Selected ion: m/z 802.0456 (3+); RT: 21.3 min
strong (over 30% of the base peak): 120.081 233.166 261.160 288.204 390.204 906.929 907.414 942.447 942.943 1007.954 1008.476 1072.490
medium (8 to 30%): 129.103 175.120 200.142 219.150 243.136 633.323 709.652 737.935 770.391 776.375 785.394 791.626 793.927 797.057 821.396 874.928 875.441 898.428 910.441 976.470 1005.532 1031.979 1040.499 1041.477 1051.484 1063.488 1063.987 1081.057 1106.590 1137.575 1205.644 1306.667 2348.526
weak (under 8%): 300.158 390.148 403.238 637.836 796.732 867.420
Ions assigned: 175.120: y1 | 288.204: y2 | 403.238: y3 | 633.323: y5 | 1137.575: y9 | 637.836: y10(2+) | 821.396: y13(2+) | 906.929: y15(2+) | 942.447: y16(2+) | 1007.954: y17(2+) | 1072.490: y18(2+) | 261.160: b2 | 390.204: b3 | 874.928: y15-64(2+) | 898.428: y15-17(2+) | 910.441: y16-64(2+) | 1063.488: y18-18(2+) | 1063.987: y18-17(2+) | 233.166: a2 | 243.136: internal-LE | 390.148: internal-AGNM(ox) | 120.081: Imm-F | 942.943: y16(2+) M+1
Putative IDs:
1. FLEMAGNM(ox)GYHYVNKTEDIR (confidence 99%)
PTMs: oxidation on M8
Chemical formula: C105H158N28O33S2
Calculated monoisotopic mass: 2403.0988 Da
Explained intensity: 63%
Order not fixed by the main ion series: F1-L2, G6-N7, M8-Y10, Y12-K15, T16-E17

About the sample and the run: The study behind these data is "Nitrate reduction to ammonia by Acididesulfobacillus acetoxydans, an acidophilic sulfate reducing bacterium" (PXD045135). The sample derives from Acididesulfobacillus acetoxydans. Conditions of this sample: strain: DSM 29876; material: cells; medium: anoxic basal medium with glycerol and yeast extract; time: mid-exponential phase; treatment: nitrate as electron acceptor (20 mM nitrate). For digestion, trypsin was used. Tandem mass spectra were obtained on Orbitrap Exploris 480 by means of HCD fragmentation.